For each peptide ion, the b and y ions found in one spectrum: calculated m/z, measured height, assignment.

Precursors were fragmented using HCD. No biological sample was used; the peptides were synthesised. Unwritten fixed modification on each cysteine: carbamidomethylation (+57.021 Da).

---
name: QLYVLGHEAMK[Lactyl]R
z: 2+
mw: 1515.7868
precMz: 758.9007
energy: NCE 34
mz: [175.1190,242.1499,375.2350,405.2133,422.2107,450.7214,504.2816,506.2665,506.2755,507.2635,556.7977,577.3126,638.3293,694.8714,706.3552,811.4461,843.4141,900.4356,1013.5197,1112.5881,1275.6514,1388.7355]
intensity: [13,26,4,33,10,7,6,4,4,12,9,19,13,4,19,1,25,100,75,35,45,2]
label: ["y1","b2","y2","b3","y6++","y7++","b4","b9++","y3","y8++","y9++","y4","y10++","y11++","y5","b7","y6","y7","y8","y9","y10","y11"]

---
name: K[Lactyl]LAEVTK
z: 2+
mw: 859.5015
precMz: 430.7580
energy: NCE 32
mz: [147.1128,248.1605,257.6472,307.1814,314.2074,347.2289,385.2445,476.2715,514.2871,547.3086,613.3555,660.3926,714.4033]
intensity: [21,34,1,1,17,16,16,11,12,100,2,39,1]
label: ["y1","y2","b4++","b5++","b2","y3","b3","y4","b4","y5","b5","y6","b6"]

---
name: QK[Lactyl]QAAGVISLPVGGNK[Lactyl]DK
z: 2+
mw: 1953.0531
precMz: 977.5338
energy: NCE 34
mz: [147.1128,329.1819,457.2405,462.2558,633.3203,690.3417,886.4629,1086.5790,1199.6631]
intensity: [27,32,12,11,12,26,100,26,29]
label: ["y1","b2","b3","y3","y5","y6","y8","y10","y11"]

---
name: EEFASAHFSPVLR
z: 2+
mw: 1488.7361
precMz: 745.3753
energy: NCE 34
mz: [175.1190,259.0925,288.2030,406.1609,428.2454,463.7640,477.1980,484.3242,507.2800,542.7985,571.3562,616.3328,635.2672,680.8541,718.4246,772.3260,855.4835,919.3945,926.5207,1006.4265,1013.5527,1084.5898,1202.5476,1231.6582,1315.6317]
intensity: [86,63,14,26,43,8,5,37,19,22,58,33,4,7,100,13,99,7,52,9,80,45,5,22,6]
label: ["y1","b2","y2","b3","y7++","y8++","b4","y4","y9++","y10++","y5","y11++","b6","y12++","y6","b7","y7","b8","y8","b9","y9","y10","b11","y11","b12"]

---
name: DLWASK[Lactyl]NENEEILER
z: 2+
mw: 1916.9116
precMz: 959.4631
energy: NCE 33
mz: [175.1190,229.1183,304.1616,415.1976,417.2456,486.2347,530.3297,659.3723,788.4149,902.4578,1031.5004,1145.5433,1345.6594,1432.6914,1503.7285,1689.8079]
intensity: [33,15,15,35,38,18,22,16,15,37,34,85,38,100,69,5]
label: ["y1","b2","y2","b3","y3","b4","y4","y5","y6","y7","y8","y9","y10","y11","y12","y13"]

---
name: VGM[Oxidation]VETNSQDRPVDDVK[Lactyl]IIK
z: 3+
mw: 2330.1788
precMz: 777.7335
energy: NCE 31
mz: [147.1128,157.0972,187.1441,260.1969,304.1326,373.2809,403.2010,501.2975,532.2436,549.8239,573.3970,627.8745,672.4655,685.3879,715.3406,747.3342,749.4172,787.4924,792.9332,849.9547,900.4785,902.5193,962.4247,964.9998,979.9598,1014.5340,1088.0518,1093.0439,1098.6405,1116.5625,1233.5529,1254.7416,1799.9497,1958.9124]
intensity: [39,31,2,35,85,10,30,1,12,1,7,11,16,6,2,1,6,10,8,18,65,4,3,100,1,66,5,1,5,17,1,3,1,1]
label: ["y1","b2","y3++","y2","b3","y3","b4","y8++","b5","y9++","y4","y10++","y5","y11++","b13++","b7","y12++","y6","y13++","y14++","y15++","y7","b9","y16++","b17++","y17++","y18++","b19++","y9","y19++","b11","y10","y15","b17"]

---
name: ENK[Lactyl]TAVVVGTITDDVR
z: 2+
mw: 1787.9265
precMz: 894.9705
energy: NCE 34
mz: [175.1190,244.0928,274.1874,389.2143,444.2089,504.2412,545.2566,605.2889,616.2937,715.3621,718.3730,814.4305,819.4207,876.4421,975.5106,1074.5790,1173.6473,1244.6844,1345.7322,1545.8483]
intensity: [24,5,85,23,33,4,5,13,7,9,9,4,14,90,84,100,57,46,42,2]
label: ["y1","b2","y2","y3","b3","y4","b4","y5","b5","b6","y6","b7","y7","y8","y9","y10","y11","y12","y13","y14"]